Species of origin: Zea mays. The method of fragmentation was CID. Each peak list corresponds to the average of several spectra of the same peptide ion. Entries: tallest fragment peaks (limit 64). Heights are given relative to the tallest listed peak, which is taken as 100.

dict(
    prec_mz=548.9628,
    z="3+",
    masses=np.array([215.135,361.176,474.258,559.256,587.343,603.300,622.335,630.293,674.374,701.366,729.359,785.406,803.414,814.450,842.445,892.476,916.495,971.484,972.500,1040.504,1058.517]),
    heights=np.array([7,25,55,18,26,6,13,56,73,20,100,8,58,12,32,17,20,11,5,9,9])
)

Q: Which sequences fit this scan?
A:
1) RLC(+57.02)EAVLESIIGER (prob. 99%)

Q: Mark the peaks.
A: 361.176 = y3; 474.258 = y4; 559.256 = b4; 587.343 = y5; 630.293 = b5; 674.374 = y6; 701.366 = a6; 729.359 = b6; 785.406 = y7-H2O; 803.414 = y7; 814.450 = a7; 842.445 = b7; 916.495 = y8; 971.484 = b8; 972.500 = b8 M+1; 1040.504 = b9-H2O; 1058.517 = b9